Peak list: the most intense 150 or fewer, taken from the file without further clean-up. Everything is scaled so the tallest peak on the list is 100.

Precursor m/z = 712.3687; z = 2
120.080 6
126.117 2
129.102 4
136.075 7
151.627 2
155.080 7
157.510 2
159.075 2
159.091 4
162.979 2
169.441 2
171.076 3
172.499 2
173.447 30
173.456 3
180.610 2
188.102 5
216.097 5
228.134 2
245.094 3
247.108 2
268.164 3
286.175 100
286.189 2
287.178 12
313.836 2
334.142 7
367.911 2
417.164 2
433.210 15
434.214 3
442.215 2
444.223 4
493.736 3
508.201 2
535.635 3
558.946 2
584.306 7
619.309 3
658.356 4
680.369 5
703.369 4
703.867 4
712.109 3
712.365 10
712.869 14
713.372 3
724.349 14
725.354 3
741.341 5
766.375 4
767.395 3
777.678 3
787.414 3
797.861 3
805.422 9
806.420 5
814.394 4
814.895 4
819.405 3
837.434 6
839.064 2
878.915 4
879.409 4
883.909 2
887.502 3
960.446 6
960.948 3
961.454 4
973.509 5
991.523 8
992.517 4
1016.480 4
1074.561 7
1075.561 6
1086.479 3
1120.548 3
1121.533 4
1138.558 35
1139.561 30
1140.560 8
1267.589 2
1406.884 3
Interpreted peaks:
  120.080 Imm-F
  155.080 int(PG)
  159.091 Imm-W
  245.094 int(M(+15.99)P)
  247.108 int(VM(+15.99))
  268.164 y_3-H2O
  286.175 y_3
  287.178 y_3 13C
  334.142 int(SVM(+15.99))
  433.210 y_4
  434.214 y_4 13C
  444.223 b_3
  619.309 y_6
  658.356 b_5
  680.369 prec-CH4SO²⁺
  712.365 prec²⁺
  712.869 prec²⁺ 13C
  713.372 prec²⁺ 13C2
  766.375 y_7
  787.414 b_6-H2O
  805.422 b_6
  806.420 b_6 13C
  973.509 b_8-H2O
  991.523 b_8
  992.517 b_8 13C
  1074.561 b_9-CH4SO
  1075.561 b_9-CH4SO 13C
  1120.548 b_9-H2O
  1121.533 b_9-NH3
  1138.558 b_9
  1139.561 b_9 13C
  1140.560 b_9 13C2
Best candidate: WKETLFSVM(+15.99)PGL, moderate, 80%

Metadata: Development of LUX-MS, a light-triggered singlet oxygen generator proximity-labelling method for mapping cell surface protein interactions. These runs are the in vitro calibration experiment: SOG-coupled human transferrin was illuminated or kept in the dark, with or without biocytin-hydrazide, to find the light-induced amino acid modifications and their capture by hydrazide. Experimental condition: organism: Homo sapiens; material: purified holo-transferrin coupled to thiorhodamine singlet oxygen generator; biocytin-hydrazide: none; method: nanoLC reversed phase C18, Orbitrap Fusion Lumos, data-dependent acquisition. Cleavage enzyme: trypsin. Precursor fragmentation: HCD.